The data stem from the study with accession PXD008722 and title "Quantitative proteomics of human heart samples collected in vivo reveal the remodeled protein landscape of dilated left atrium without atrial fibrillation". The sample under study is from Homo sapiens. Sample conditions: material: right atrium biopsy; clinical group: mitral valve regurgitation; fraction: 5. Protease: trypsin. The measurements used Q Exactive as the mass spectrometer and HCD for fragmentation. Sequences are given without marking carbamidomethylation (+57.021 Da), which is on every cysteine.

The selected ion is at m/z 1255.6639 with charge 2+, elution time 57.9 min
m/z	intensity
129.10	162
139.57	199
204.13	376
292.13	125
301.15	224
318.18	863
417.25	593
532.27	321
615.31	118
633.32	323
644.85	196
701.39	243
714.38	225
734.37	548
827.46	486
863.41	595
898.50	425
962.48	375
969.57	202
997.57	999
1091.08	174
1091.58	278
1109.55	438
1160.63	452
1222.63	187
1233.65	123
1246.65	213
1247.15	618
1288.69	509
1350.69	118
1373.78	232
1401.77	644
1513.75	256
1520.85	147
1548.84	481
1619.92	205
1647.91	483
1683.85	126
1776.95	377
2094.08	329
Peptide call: TLDREVIAVYQLFVETTDVNGK - very high
PTMs: none
Molecular formula: C112H180N28O37
Calculated mass: 2509.3064 Da
Mass error: +2.7 ppm
Matched intensity: 98%
Protein match: Cadherin-13 (CDH13, P55290)
Protein positions: 202-223
Species: Homo sapiens
Measured neutral mass: 2509.313 Da
Order taken from the database: T1-D3, R4-E5, G21-K22
Fragment annotation:
ion	m/z
y1-H2O	129.10
y2	204.13
internal YQ	292.13
y3-NH3	301.15
y3	318.18
y4	417.25
y5	532.27
b5	615.31
y6	633.32
b11++	644.85
b12++	701.39
b6	714.38
y7	734.37
b7	827.46
y8	863.41
b8	898.50
y9	962.48
a9	969.57
b9	997.57
y19++	1091.08
y19++ isotope	1091.58
y10	1109.55
b10	1160.63
y11	1222.63
p-H2O++	1246.65
p-NH3++	1247.15
b11	1288.69
y12	1350.69
a12	1373.78
b12	1401.77
y13	1513.75
a13	1520.85
b13	1548.84
a14	1619.92
b14	1647.91
y15	1683.85
b15	1776.95
b18	2094.08